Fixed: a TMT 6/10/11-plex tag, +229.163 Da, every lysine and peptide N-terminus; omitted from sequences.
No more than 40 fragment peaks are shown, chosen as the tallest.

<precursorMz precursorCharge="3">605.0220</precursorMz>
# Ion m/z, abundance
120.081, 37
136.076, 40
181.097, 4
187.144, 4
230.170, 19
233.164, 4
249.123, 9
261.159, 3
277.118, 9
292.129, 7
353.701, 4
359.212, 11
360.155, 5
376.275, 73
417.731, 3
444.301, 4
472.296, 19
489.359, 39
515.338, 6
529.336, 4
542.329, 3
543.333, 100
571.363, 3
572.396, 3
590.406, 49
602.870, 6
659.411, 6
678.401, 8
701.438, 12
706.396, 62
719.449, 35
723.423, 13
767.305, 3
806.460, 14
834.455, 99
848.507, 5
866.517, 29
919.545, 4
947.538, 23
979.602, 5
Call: ELAYQIFETLK [99%]
Mods: only the fixed ones | Elemental formula: C80[13C]8H139N15[15N]2O23 | Monoisotopic mass: 1812.0439 Da | Error: +0.2 ppm | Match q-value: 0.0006 | Protein match: ATP-dependent RNA helicase (cg5800, Q9VX34) | Protein positions: 155-165 | Taxon: Drosophila melanogaster | Residues the ladder does not order: none
Assigned peaks: 120.081 [Imm-F], 136.076 [Imm-Y], 230.170 [intact tag], 233.164 [internal-IF-CO], 249.123 [internal-FE-CO], 261.159 [internal-IF], 277.118 [internal-FE], 292.129 [internal-YQ], 359.212 [b_1], 376.275 [y_1], 444.301 [a_2], 472.296 [b_2], 489.359 [y_2], 515.338 [a_3], 543.333 [b_3], 572.396 [y_3-H2O], 590.406 [y_3], 678.401 [a_4], 701.438 [y_4-H2O], 706.396 [b_4], 719.449 [y_4], 806.460 [a_5], 834.455 [b_5], 848.507 [y_5-H2O], 866.517 [y_5], 919.545 [a_6], 947.538 [b_6], 979.602 [y_6]

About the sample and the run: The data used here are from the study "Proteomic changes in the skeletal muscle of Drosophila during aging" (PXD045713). Taxon: Drosophila melanogaster. Sample details: run type: fraction series; strain: w1118; material: thorax (skeletal muscle), male; mixed conditions: age 1 week and 8 weeks; fraction: 7. The protease here was trypsin. Instrument used: Orbitrap Fusion. Fragmentation used: HCD.